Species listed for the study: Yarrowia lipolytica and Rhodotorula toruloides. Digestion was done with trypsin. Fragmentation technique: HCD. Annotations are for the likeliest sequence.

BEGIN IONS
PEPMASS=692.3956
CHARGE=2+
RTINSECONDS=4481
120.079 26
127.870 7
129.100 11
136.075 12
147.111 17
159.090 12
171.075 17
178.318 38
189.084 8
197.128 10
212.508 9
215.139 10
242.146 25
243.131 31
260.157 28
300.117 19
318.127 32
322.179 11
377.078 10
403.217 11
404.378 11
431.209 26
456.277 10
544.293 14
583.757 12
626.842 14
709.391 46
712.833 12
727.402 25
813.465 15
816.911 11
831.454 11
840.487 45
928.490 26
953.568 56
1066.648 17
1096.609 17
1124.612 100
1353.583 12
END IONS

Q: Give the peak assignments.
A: 260.157 -> y2; 456.277 -> y4; 727.402 -> y6; 840.487 -> y7; 953.568 -> y8; 1066.648 -> y9; 189.084 -> b2; 318.127 -> b3; 431.209 -> b4; 544.293 -> b5; 1124.612 -> b10; 626.842 -> b11(2+); 242.146 -> y2-H2O; 243.131 -> y2-NH3; 709.391 -> y6-H2O; 171.075 -> b2-H2O; 300.117 -> b3-H2O; 403.217 -> a4; 197.128 -> int PV

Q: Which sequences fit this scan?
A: STEIILRDPVQL
Chance of being right: 0.99

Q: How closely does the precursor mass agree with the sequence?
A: Referenced to the computed m/z of 692.3957, the error is -0.2 ppm.

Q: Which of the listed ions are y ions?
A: y2, y4, y6, y7, y8 and y9.

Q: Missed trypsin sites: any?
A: 1, on the C-terminal side of R7.